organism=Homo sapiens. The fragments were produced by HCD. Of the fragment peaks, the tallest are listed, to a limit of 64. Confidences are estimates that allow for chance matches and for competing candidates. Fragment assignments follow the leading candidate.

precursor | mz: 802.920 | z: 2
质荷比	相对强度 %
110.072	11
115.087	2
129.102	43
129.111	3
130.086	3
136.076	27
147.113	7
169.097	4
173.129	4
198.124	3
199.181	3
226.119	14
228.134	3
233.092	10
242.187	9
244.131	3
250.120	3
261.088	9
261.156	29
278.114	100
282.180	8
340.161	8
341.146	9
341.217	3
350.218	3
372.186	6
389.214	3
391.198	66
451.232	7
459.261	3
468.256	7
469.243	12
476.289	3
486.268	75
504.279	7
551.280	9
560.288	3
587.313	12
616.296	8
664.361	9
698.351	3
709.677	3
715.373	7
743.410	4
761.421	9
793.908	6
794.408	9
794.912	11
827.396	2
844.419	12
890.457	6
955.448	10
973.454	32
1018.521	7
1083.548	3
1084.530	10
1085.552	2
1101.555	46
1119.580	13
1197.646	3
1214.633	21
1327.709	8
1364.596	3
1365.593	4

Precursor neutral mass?
1603.825 Da, calculated as (m/z − 1.00728) × 2.

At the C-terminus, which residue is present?
Lysine (K)

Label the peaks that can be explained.
147.113 y(1) +K | 261.156 y(2) +N | 389.214 y(3) +Q | 486.268 y(4) +P | 587.313 y(5) +T | 715.373 y(6) +Q | 844.419 y(7) +E | 973.454 y(8) +E | 1101.555 y(9) +K | 551.280 y(9) 2+ | 1214.633 y(10) +L | 1327.709 y(11) +L | 664.361 y(11) 2+ | 278.114 b(2) +YN | 391.198 b(3) +L | 504.279 b(4) +L | 761.421 b(6) +KE | 890.457 b(7) +E | 1018.521 b(8) +Q | 1119.580 b(9) +T | 560.288 b(9) 2+ | 129.102 y(1)-H2O | 130.086 y(1)-NH3 | 244.131 y(2)-NH3 | 372.186 y(3)-NH3 | 468.256 y(4)-H2O | 469.243 y(4)-NH3 | 698.351 y(6)-NH3 | 827.396 y(7)-NH3 | 955.448 y(8)-H2O | 1083.548 y(9)-H2O | 1084.530 y(9)-NH3 | 261.088 b(2)-NH3 | 743.410 b(6)-H2O | 250.120 a(2) | 476.289 a(4) | 793.908 precursor-H2O 2+ | 794.408 precursor-NH3 2+ | 198.124 PQ-CO internal | 226.119 PQ internal | 228.134 NL internal | 242.187 LK internal | 340.161 PQN internal | 341.217 NLL internal | 136.076 Y immonium | 794.912 precursor-NH3 2+ iso1

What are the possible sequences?
- YNLLKEEQTPQNK, 99%

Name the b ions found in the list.
b2, b3, b4, b6, b7, b8 and b9.

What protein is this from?
L-lactate dehydrogenase A chain (LDHA, P00338), residues 10 to 22.

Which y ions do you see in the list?
y1, y2, y3, y4, y5, y6, y7, y8, y9, y10 and y11.

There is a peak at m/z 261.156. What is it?
The ion observed at m/z 261.156 is y(2). It represents the last 2 residues (NK), charge 1+.